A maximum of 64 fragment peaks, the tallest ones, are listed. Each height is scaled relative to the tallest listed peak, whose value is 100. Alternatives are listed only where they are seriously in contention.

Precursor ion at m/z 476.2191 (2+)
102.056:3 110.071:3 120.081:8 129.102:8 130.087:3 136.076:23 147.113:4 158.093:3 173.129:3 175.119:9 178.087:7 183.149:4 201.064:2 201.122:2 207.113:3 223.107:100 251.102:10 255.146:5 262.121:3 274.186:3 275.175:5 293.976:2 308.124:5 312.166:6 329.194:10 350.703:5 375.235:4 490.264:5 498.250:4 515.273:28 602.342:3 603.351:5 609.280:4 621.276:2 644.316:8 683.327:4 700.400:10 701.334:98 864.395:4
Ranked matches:
1. SYGEWGPR - 0.99
Chemical formula: C43H58N12O13
Calculated monoisotopic mass: 950.4246 Da
Mass error: -1.0 ppm
Measured neutral mass: 950.424 Da
Residues whose order the peaks leave open: G6-P7
Annotated peaks:
102.056 3 immonium E
110.071 3 unknown
120.081 8 unknown
129.102 8 unknown
130.087 3 unknown
136.076 23 immonium Y
147.113 4 unknown
158.093 3 y1-NH3
173.129 3 unknown
175.119 9 y1
178.087 7 unknown
183.149 4 unknown
201.064 2 unknown
201.122 2 unknown
207.113 3 unknown
223.107 100 a2
251.102 10 b2
255.146 5 y2-NH3
262.121 3 unknown
274.186 3 unknown
275.175 5 unknown
293.976 2 unknown
308.124 5 b3
312.166 6 y3-NH3
329.194 10 y3
350.703 5 unknown
375.235 4 unknown
490.264 5 unknown
498.250 4 y4-NH3
515.273 28 y4
602.342 3 unknown
603.351 5 unknown
609.280 4 unknown
621.276 2 unknown
644.316 8 y5
683.327 4 y6-H2O
700.400 10 unknown
701.334 98 y6
864.395 4 y7

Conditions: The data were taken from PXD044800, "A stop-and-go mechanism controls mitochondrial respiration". This sample is of Saccharomyces cerevisiae origin. Recorded for this sample: material: mitochondria. Digestion protease: trypsin. MS/MS acquired on Orbitrap Exploris 480.